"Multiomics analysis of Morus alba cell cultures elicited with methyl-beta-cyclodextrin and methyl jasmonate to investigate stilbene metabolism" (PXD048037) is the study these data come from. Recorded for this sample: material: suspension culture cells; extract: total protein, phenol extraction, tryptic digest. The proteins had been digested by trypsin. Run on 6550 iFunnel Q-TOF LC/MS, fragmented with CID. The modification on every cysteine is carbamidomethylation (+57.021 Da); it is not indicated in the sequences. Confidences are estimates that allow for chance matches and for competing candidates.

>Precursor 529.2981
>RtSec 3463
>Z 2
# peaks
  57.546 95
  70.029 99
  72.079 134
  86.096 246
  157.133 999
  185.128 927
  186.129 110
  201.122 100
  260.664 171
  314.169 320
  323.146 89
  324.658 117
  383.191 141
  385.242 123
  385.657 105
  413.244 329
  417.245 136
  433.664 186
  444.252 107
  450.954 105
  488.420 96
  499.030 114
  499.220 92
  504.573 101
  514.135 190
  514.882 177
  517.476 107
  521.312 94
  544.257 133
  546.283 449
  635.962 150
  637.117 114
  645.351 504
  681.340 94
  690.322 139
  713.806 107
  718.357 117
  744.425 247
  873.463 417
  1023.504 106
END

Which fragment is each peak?
72.079,imm V
86.096,imm L/I
157.133,a2
185.128,b2
314.169,b3
385.242,a4
413.244,b4
417.245,y3
546.283,y4
645.351,y5
744.425,y6
873.463,y7

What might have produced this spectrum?
1) ALEVVEELR (0.99)

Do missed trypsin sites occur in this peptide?
None present.

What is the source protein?
RNA-binding protein Luc7-like 2 (L484_005579, W9RF29, Morus notabilis), residues 170 to 178.

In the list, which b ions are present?
b2, b3 and b4.

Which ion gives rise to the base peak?
The signal at m/z 157.133 is annotated a2: the first 2 residues (AL), charge 1+, minus CO.